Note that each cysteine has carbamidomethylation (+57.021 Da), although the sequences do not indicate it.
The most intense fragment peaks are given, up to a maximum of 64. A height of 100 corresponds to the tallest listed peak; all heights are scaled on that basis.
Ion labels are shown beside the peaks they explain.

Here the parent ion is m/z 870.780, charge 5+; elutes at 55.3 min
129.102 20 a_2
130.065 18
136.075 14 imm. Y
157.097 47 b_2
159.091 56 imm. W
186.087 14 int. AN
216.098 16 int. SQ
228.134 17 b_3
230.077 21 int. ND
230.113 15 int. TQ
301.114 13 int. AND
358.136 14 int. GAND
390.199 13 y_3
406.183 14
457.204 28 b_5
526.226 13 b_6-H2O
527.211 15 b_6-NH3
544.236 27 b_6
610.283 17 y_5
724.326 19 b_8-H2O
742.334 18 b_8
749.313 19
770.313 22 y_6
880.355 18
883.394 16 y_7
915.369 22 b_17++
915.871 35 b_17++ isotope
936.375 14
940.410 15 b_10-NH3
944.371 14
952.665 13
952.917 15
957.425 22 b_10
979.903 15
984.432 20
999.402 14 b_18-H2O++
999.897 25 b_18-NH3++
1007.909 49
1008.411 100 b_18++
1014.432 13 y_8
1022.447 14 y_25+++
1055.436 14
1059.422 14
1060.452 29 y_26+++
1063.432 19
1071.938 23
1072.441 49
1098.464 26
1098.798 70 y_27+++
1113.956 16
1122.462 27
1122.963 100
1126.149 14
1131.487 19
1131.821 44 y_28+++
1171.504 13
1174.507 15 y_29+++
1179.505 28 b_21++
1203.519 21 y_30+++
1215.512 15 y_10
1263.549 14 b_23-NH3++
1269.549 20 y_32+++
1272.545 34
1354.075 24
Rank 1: VGANDSPTSQVDNDNKYWITQGQAM(ox)FNLSNMLCGYNEK with an aluminium ion in place of three protons (+23.958 Da); the site is not settled
Confidence in the match: medium
Next best: VGANDSPTSQVDNDNKYW(ox)ITQGQAMFNLSNMLCGYNEK + an aluminium ion in place of three protons (+23.958 Da) (site open) [very low]

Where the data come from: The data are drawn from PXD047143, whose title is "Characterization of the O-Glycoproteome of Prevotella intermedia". Sampled organism(s): Prevotella intermedia ATCC 25611 = DSM 20706. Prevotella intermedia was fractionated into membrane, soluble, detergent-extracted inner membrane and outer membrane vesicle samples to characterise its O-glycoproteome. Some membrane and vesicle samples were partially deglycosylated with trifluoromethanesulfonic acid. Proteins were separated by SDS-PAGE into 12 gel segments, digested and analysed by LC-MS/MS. Experimental condition: strain: ATCC 25611. Proteolysis was carried out with trypsin. Source instrument: Orbitrap Fusion Lumos.